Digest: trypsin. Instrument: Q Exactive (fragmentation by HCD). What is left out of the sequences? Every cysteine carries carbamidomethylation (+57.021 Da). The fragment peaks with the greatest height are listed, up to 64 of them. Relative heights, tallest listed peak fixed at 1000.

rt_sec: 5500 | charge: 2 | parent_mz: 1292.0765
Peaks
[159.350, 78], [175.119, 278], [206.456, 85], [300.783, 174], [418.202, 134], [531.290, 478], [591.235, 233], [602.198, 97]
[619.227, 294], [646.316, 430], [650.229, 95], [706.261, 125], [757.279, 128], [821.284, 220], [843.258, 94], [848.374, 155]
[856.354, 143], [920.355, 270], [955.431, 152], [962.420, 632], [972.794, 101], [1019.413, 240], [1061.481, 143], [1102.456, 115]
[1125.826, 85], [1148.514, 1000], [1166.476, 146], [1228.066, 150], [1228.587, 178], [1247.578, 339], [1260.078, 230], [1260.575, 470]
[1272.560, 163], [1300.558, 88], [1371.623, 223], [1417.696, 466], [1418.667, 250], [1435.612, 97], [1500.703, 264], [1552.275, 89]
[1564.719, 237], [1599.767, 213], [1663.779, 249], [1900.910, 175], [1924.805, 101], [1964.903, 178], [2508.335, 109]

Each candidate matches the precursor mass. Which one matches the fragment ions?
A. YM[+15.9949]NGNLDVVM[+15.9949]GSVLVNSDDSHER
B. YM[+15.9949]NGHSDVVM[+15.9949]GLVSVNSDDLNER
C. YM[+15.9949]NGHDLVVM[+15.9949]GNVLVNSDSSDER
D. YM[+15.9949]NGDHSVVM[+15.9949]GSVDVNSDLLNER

The answer is YM[+15.9949]NGHSDVVM[+15.9949]GLVSVNSDDLNER, option B. b and y ions matched in the spectrum: 1 for A, 20 for B, 3 for C and 10 for D.

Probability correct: 0.99
Explained peaks: 175.12 -> y1, 418.20 -> y3, 531.29 -> y4, 591.24 -> a5, 602.20 -> b5-NH3, 619.23 -> b5, 646.32 -> y5, 706.26 -> b6, 821.28 -> b7, 848.37 -> y7, 856.35 -> b8-CH4SO, 920.36 -> b8, 962.42 -> y8, 1019.41 -> b9, 1061.48 -> y9, 1102.46 -> b10-CH4SO, 1148.51 -> y10, 1166.48 -> b10, 1247.58 -> y11, 1260.08 -> prec-CH4SO++, 1260.58 -> prec-CH4SO++ isotope, 1272.56 -> b12-CH4SO, 1371.62 -> b13-CH4SO, 1417.70 -> y13, 1435.61 -> b13, 1564.72 -> y14, 1663.78 -> y15, 1900.91 -> y18-CH4SO, 1964.90 -> y18